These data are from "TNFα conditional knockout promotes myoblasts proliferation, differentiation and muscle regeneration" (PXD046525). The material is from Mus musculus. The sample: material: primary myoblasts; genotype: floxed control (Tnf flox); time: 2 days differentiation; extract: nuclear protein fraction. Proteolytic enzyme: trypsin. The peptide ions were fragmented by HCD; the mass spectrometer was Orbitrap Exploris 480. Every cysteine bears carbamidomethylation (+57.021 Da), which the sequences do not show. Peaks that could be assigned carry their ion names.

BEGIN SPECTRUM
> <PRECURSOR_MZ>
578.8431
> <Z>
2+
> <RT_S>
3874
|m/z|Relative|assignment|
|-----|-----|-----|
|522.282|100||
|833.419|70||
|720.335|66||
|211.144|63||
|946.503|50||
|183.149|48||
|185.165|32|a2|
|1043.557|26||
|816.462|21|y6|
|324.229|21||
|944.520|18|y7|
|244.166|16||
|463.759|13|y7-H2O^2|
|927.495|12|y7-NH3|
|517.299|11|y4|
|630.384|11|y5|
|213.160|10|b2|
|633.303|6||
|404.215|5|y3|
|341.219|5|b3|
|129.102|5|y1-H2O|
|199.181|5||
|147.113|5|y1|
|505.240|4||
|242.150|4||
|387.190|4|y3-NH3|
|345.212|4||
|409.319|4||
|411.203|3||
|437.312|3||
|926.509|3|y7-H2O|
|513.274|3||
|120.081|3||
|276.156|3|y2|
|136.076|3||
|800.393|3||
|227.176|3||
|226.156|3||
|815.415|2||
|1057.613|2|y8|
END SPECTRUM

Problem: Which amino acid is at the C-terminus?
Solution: Lysine, symbol K.

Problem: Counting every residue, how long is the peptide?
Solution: The peptide is 9 residues long.

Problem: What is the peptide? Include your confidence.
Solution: VIQWLLQEK
Probability correct: 99%

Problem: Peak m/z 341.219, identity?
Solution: Ion b3 is the peak at m/z 341.219: the first 3 residues (VIQ), charge 1+.

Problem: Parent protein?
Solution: Activating transcription factor 7-interacting protein 1 (Atf7ip, Q7TT18), residues 632 to 640.